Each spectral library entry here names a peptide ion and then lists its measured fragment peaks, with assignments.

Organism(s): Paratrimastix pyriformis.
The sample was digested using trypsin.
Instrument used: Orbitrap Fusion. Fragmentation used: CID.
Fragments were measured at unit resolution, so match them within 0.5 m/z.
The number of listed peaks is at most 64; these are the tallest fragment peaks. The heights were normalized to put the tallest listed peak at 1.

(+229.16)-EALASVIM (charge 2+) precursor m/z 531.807
(913.60,0.069) <b(7)>
(800.54,0.372) <b(6)>
(782.38,0.017)
(701.50,0.022) <b(5)>
(683.40,0.014) <b(5)-H2O>
(614.35,0.019) <b(4)>
(522.88,0.087) <parent-H2O(2+)>
(519.96,0.025)
(458.17,0.043)
(457.24,1.000)
(455.91,0.011)
(449.22,0.020)
(400.79,0.144)
(391.76,0.090)
(342.16,0.011)
(263.19,0.143) <y(2)>
Confidence: 99%

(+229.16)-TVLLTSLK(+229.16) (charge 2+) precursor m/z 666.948
(1178.86,0.116)
(1177.85,0.214)
(1175.81,0.118)
(1174.89,0.089)
(1112.69,0.118)
(1103.79,0.112)
(1002.82,0.190) <y(7)>
(960.57,0.082)
(939.48,0.055) <b(7)-H2O>
(928.49,0.094)
(903.62,0.376) <y(6)>
(853.25,0.276)
(852.46,0.225)
(813.65,0.055)
(790.72,0.364) <y(5)>
(767.49,0.056)
(757.49,0.153) <b(5)>
(747.64,0.109)
(733.26,0.067)
(715.31,0.058)
(714.33,0.055)
(706.26,0.061)
(703.35,0.056)
(698.08,0.060)
(677.43,0.333) <y(4)>
(676.46,0.072)
(658.83,0.075)
(657.85,0.527) <parent-H2O(2+)>
(656.42,0.331) <b(4)>
(655.23,0.086)
(652.50,0.055)
(648.83,0.209)
(645.91,0.072)
(644.84,0.207)
(634.89,0.117)
(632.13,0.069)
(623.13,0.064)
(622.27,0.603)
(618.84,0.076)
(617.97,0.162)
(616.62,0.056)
(613.40,1.000)
(612.73,0.107)
(608.22,0.066)
(606.43,0.061)
(586.48,0.057)
(576.40,0.248) <y(3)>
(568.96,0.216)
(565.74,0.209)
(562.77,0.058)
(556.80,0.267)
(543.29,0.336) <b(3)>
(534.28,0.059)
(525.91,0.062)
(522.07,0.075)
(489.38,0.116) <y(2)>
(481.14,0.203)
(464.65,0.086)
(430.27,0.220) <b(2)>
(429.11,0.104)
(407.44,0.177)
(376.37,0.232) <y(1)>
(331.29,0.150) <b(1)>
(230.31,0.123)
Confidence: 99%

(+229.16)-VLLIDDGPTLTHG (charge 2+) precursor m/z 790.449
(1368.03,0.327) <b(11)>
(1349.97,0.230) <b(11)-H2O>
(1316.64,0.057)
(1292.69,0.057)
(1266.88,0.165) <b(10)>
(1251.83,0.087) <y(12)>
(1248.86,0.126) <b(10)-H2O>
(1153.77,0.106) <b(9)>
(1138.68,0.067) <y(11)>
(1135.76,0.120) <b(9)-H2O>
(1069.75,0.058)
(1025.56,0.081) <y(10)>
(988.47,0.060)
(962.59,0.073)
(957.57,0.075)
(956.42,0.062) <b(7) iso1>
(955.46,0.204) <b(7)>
(912.51,0.091) <y(9)>
(900.01,0.067)
(898.63,1.000) <b(6)>
(897.82,0.084)
(887.20,0.064)
(842.96,0.068)
(783.57,0.417) <b(5)>
(781.59,0.949) <parent-H2O(2+)>
(778.95,0.199)
(772.62,0.263)
(768.55,0.098)
(766.17,0.067)
(763.43,0.075)
(761.81,0.056)
(759.54,0.169)
(758.12,0.076)
(755.24,0.098)
(753.57,0.072)
(752.78,0.185)
(743.98,0.218)
(740.27,0.262)
(738.73,0.102)
(736.57,0.055)
(734.07,0.057)
(722.58,0.063)
(684.36,0.112)
(682.42,0.821) <y(7)>
(675.35,0.070)
(668.44,0.253) <b(4)>
(666.37,0.055)
(664.31,0.068) <y(7)-H2O>
(662.17,0.128)
(661.18,0.099)
(624.88,0.204)
(623.29,0.068)
(621.44,0.069)
(620.40,0.099)
(619.34,0.066)
(607.27,0.065) <y(6)-H2O>
(577.35,0.056)
(568.36,0.093)
(555.33,0.163) <b(3)>
(511.12,0.054)
(473.35,0.076)
(442.31,0.170) <b(2)>
(329.34,0.087) <b(1)>
(314.28,0.111) <y(3)>
Confidence: 99%